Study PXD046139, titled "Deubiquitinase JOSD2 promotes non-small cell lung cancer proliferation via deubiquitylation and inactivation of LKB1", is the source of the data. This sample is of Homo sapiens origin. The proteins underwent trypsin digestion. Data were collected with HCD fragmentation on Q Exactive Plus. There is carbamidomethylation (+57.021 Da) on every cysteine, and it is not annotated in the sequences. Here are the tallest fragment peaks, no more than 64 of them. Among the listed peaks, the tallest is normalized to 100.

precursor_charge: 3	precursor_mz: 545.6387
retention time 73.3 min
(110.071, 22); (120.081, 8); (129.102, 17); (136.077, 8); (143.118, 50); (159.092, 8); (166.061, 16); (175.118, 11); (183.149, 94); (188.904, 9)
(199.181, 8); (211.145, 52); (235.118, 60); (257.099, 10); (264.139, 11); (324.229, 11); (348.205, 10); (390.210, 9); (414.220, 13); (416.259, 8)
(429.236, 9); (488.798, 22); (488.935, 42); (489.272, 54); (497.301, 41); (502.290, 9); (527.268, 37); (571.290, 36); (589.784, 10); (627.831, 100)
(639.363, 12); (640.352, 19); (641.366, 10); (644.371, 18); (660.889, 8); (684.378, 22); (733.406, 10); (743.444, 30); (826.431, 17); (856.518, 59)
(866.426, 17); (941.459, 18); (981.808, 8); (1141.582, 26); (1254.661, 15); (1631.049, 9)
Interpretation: GIPILSLDWLHQSR
ID confidence: 99%
Modified residues: none; Chemical formula: C75H119N21O20; Error: +0.1 ppm; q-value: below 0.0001; Protein match: Mediator of DNA damage checkpoint protein 1 (MDC1, Q14676); Location: 1944-1957
Peak annotations:
627.831	y10 2+
489.272	y12 3+ 13C
143.118	a2
488.935	y12 3+
527.268	y4
571.290	y9 2+
1141.582	y9
684.378	y11 2+
110.071	H immonium
640.352	y5
941.459	y7
826.431	y6
1254.661	y10
324.229	int. IPI
264.139	y4 2+
175.118	y1
390.210	y3
429.236	int. LSLD
159.092	W immonium